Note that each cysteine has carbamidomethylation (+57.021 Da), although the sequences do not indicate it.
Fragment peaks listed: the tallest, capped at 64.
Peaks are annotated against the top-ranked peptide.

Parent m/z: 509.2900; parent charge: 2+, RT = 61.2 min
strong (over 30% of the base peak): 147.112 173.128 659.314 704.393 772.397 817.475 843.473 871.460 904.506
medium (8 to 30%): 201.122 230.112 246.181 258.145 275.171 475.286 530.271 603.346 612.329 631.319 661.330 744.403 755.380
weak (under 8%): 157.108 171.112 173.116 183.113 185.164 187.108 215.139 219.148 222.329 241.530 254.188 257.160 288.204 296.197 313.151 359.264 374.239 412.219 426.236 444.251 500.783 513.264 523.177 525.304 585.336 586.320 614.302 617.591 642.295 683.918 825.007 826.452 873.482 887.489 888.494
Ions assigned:
ion	m/z
y1	147.112
y2	246.181
y3	359.264
b4	530.271
a5	631.319
b5	659.314
a6	744.403
b6	772.397
a7	843.473
b7	871.460
Match: RPFEELVK
Confidence: 0.95
Mods: none
Elemental formula: C47H76N12O13
Precursor mass error: -0.0 ppm
Intensity explained: 46%
Cleavages seen: 4 of 7
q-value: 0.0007
Stretches of unproven order: R1-E4
Probably co-isolated: ISLTQTVQK (2+, m/z 509.30): b2 201.122, y2 275.171, y3 374.239, y4 475.286, y5 603.346, y6 704.393, y7 817.475, y8 904.506

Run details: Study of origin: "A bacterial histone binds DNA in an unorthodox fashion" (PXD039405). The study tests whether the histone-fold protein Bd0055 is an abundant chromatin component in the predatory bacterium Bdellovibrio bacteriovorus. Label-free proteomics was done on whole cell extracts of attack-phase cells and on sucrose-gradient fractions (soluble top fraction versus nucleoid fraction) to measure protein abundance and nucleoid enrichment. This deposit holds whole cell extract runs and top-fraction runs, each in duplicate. Experimental condition: organism: Bdellovibrio bacteriovorus; material: cells; extract: whole cell extract; method: Q Exactive, HCD, 120 min gradient. The proteins were cleaved with trypsin. Precursors were fragmented using HCD.